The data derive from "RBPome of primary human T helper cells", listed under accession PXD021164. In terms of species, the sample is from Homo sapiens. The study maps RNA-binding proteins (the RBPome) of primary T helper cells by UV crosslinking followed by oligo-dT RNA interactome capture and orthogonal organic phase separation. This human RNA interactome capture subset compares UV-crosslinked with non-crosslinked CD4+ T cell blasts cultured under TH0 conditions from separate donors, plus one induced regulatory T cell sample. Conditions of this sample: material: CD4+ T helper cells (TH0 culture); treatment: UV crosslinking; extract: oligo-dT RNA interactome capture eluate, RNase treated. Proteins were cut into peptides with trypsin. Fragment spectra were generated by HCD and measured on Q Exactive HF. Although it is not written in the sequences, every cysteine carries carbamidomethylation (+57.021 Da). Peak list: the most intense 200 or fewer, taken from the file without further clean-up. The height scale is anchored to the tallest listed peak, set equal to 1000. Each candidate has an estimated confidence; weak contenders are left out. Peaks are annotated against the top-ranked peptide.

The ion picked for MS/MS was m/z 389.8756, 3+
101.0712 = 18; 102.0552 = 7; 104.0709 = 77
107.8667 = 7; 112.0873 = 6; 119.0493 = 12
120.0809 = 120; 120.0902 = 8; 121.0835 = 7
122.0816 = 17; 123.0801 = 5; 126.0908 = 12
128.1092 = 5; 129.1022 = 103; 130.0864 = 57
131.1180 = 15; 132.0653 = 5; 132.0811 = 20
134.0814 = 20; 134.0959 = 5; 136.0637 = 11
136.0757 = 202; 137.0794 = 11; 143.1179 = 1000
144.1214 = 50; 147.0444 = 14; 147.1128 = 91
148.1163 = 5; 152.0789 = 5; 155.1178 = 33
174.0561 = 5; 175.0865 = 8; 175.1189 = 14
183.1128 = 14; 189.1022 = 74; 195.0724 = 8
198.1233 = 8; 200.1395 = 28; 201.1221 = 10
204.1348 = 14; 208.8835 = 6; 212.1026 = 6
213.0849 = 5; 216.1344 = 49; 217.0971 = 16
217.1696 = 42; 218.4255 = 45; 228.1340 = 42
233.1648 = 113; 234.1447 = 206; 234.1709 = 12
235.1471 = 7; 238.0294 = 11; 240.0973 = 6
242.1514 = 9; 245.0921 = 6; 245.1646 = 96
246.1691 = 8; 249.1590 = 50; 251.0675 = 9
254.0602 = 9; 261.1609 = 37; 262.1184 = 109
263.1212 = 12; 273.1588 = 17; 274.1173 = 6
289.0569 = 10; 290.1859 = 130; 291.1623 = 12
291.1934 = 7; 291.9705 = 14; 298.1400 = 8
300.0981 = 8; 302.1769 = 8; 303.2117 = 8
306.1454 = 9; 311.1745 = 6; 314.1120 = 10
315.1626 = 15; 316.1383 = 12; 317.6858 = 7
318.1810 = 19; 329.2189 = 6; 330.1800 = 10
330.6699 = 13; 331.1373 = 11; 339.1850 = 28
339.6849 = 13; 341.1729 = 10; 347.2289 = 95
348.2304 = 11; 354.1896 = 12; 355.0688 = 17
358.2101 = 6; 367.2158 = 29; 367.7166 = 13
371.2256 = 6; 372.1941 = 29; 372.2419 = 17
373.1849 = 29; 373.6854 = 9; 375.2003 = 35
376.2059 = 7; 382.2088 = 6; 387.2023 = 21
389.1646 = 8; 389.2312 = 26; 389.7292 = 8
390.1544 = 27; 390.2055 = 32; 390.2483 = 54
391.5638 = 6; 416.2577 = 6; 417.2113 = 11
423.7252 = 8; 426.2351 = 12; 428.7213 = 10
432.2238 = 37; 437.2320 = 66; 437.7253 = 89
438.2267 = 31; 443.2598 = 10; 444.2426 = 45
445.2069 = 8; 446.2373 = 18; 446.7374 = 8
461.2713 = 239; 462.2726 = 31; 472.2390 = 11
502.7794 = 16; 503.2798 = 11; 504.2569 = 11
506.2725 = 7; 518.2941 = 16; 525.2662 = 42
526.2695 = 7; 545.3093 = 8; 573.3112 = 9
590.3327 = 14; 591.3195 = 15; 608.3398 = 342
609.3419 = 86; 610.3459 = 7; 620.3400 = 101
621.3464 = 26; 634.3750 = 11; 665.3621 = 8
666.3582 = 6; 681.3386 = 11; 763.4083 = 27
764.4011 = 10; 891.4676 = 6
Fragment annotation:
147.11 y1
303.21 y2
317.69 y4²⁺
763.41 y5
382.21 y5²⁺
891.47 y6
446.24 y6²⁺
502.78 y7²⁺
129.10 y1-H2O
130.09 y1-NH3
504.26 y3-NH3
437.23 y6-H2O²⁺
437.73 y6-NH3²⁺
387.20 b3-H2O
249.16 a2
101.07 immonium Q
102.06 immonium E
112.09 immonium R-NH3
136.08 immonium Y
137.08 immonium Y+i
148.12 y1+i
438.23 y6-NH3²⁺+i
446.74 y6²⁺+i
503.28 y7²⁺+i
Peptide: YIQELW[+31.9898]RK [very low, 35%]